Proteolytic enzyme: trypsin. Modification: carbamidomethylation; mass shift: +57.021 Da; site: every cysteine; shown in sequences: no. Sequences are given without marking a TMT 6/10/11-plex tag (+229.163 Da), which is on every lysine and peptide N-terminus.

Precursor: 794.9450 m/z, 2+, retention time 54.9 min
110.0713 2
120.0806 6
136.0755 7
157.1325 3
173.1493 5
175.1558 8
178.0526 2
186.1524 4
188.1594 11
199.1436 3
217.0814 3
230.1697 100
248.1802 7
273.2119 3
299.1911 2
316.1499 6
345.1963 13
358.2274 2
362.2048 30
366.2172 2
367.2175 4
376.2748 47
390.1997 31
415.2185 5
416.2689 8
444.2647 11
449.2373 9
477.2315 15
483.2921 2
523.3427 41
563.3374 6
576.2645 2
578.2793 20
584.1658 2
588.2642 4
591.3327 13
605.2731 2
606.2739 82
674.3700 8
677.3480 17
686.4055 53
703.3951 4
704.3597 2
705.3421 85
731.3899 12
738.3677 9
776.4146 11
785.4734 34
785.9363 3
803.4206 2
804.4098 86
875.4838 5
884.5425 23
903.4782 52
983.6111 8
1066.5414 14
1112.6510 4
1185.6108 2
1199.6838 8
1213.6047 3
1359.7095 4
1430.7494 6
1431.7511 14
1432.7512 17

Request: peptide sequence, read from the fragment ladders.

In neutral form, the 2+ precursor at m/z 794.9450 has a mass of 1587.875 Da.

From the C-terminus, the y series, with water plus one proton (19.018) as its origin:
y1 376.2748: +357.2570 = K(+229.16)
y2 523.3427: +147.0679 = F
y3 686.4055: +163.0628 = Y
y4 785.4734: +99.0679 = V
y5 884.5425: +99.0691 = V
y6 983.6111: +99.0686 = V
y7 1112.6510: +129.0399 = E
y8 1199.6838: +87.0328 = S
Interval from the last y ion to the full peptide (MH+): 389.20 = C(+57.02) with the terminal +229.16

We read the b series from the N-terminus, starting from a proton (1.007):
b1 390.1997: +389.1924 = C(+57.02) with the terminal +229.16
b2 477.2315: +87.0318 = S
b3 606.2739: +129.0424 = E
b4 705.3421: +99.0682 = V
b5 804.4098: +99.0677 = V
b6 903.4782: +99.0684 = V
b7 1066.5414: +163.0632 = Y
b8 1213.6047: +147.0633 = F
Remainder from the last b ion to MH+ minus water: 357.27 = K(+229.16)

This spectrum was matched to CSEVVVYFK, which has a computed mass of 1587.874 Da.

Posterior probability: 99%
Peak labels:
| m/z | ion |
|---|---|
| 230.1697 | intact tag |
| 804.4098 | b5 |
| 705.3421 | b4 |
| 606.2739 | b3 |
| 686.4055 | y3 |
| 903.4782 | b6 |
| 376.2748 | y1 |
| 523.3427 | y2 |
| 785.4734 | y4 |
| 390.1997 | b1 |
| 362.2048 | a1 |
| 884.5425 | y5 |
| 578.2793 | a3 |
| 677.3480 | a4 |
| 477.2315 | b2 |
| 1066.5414 | b7 |
| 776.4146 | a5 |
| 449.2373 | a2 |
| 983.6111 | y6 |
| 1199.6838 | y8 |
| 136.0755 | Imm-Y |
| 316.1499 | SEV internal |
| 120.0806 | Imm-F |
| 875.4838 | a6 |
| 415.2185 | SEVV internal |
| 1112.6510 | y7 |
| 588.2642 | b3-H2O |
| 1213.6047 | b8 |
| 217.0814 | SE internal |
| 785.9363 | precursor-H2O++ |
| 199.1436 | VV internal |
| 1185.6108 | a8 |